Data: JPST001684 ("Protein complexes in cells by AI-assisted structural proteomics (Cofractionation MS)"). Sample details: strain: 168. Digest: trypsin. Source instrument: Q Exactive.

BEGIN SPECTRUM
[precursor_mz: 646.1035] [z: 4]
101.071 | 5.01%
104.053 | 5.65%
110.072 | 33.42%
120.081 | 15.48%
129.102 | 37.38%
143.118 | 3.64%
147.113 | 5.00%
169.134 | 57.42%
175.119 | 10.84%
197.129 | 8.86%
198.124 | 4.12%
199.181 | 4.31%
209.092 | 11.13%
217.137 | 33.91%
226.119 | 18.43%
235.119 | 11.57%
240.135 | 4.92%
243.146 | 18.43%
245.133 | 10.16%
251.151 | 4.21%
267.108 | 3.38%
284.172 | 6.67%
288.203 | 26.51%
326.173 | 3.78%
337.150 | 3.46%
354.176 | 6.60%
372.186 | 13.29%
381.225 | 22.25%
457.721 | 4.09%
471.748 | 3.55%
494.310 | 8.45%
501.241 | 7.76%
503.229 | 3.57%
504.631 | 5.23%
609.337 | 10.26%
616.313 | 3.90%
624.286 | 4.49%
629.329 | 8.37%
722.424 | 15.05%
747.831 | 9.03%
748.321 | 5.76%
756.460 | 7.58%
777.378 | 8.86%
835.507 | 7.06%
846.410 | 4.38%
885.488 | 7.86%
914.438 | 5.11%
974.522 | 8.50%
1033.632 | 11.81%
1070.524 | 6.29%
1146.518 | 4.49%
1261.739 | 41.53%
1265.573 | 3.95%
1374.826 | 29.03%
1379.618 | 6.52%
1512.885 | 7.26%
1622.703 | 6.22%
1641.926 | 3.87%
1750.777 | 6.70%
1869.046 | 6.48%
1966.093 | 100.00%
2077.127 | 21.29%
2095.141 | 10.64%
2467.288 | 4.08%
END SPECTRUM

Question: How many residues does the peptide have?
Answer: Residue count: 21.

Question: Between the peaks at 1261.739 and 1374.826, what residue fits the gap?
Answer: They sit 113.087 apart, and that matches leucine or isoleucine (L/I) (residue mass 113.084).

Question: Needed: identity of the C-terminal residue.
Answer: Arginine, written R.

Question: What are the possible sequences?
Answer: LMNKEPVEEHIVELPHRIELR
Conf.: confident, 99%
Could also be: none close

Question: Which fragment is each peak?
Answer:
y1: 175.119
y2: 288.203
y8: 1033.632
y10: 1261.739
y11: 1374.826
y12^3: 504.631
y14^2: 885.488
y15: 1869.046
y16: 1966.093
y17: 2095.141
b2: 245.133
b5: 616.313
b9: 1070.524
y17-H2O: 2077.127
a2: 217.137
int(PV-CO): 169.134
int(PV): 197.129
int(PH): 235.119
int(NK): 243.146
int(HI): 251.151
int(EH): 267.108
int(EPV): 326.173
int(NKE-H2O): 354.176
int(NKE): 372.186
int(MNKE): 503.229
imm. M: 104.053
imm. H: 110.072